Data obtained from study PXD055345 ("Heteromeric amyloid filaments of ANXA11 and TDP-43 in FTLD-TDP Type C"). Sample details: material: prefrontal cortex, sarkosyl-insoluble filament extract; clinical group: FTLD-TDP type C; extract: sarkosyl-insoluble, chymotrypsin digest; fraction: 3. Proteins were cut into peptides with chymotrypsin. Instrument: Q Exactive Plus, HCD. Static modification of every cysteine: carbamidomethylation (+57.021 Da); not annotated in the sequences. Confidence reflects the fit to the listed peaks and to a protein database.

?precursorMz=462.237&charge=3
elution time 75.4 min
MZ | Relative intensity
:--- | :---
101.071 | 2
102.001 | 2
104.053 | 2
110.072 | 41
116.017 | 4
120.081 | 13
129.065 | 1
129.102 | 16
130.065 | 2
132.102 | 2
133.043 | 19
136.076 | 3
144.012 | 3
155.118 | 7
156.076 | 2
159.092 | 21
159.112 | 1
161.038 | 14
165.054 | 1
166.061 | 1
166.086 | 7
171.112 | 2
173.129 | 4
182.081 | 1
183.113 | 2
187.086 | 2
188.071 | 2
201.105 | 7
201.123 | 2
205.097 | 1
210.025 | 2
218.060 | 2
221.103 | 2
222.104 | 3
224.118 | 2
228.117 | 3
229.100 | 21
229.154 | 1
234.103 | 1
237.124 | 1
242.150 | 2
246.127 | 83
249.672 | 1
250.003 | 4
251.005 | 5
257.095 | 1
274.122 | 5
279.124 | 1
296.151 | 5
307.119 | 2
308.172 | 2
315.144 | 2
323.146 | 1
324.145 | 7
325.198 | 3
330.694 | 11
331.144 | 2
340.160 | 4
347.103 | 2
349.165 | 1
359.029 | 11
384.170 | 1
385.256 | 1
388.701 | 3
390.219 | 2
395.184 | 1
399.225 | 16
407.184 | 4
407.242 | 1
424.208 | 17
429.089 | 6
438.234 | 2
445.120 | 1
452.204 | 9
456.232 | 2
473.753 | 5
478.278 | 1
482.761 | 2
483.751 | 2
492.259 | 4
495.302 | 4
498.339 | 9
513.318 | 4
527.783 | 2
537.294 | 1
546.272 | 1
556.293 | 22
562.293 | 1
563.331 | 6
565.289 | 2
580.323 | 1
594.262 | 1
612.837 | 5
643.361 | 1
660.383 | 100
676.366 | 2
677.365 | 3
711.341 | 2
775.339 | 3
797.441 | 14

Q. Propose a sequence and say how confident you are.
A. CIGAWHPARVAF
Probability correct: 0.99

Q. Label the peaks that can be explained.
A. 166.09 (y1), 237.12 (y2), 563.33 (y5), 660.38 (y6), 330.69 (y6++), 797.44 (y7), 399.23 (y7++), 527.78 (y9++), 556.29 (y10++), 612.84 (y11++), 274.12 (b2), 331.14 (b3), 643.36 (y6-NH3), 483.75 (y8-NH3++), 384.17 (b4-H2O), 133.04 (a1), 246.13 (a2), 456.23 (parent-H2O+++), 101.07 (internal GA-CO), 129.07 (internal GA), 171.11 (internal IG), 242.15 (internal IGA), 296.15 (internal WH-CO), 315.14 (internal GAW), 324.15 (internal WH), 325.20 (internal PAR), 395.18 (internal AWH), 452.20 (internal GAWH), 495.30 (internal PARVA), 110.07 (imm. H), 120.08 (imm. F), 159.09 (imm. W)

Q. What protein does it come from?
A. Large ribosomal subunit protein uL3 (RPL3, P39023), residues 253 to 264.

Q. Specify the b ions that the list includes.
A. b2 and b3.

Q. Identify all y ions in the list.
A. y1, y2, y5, y6, y7, y9, y10 and y11.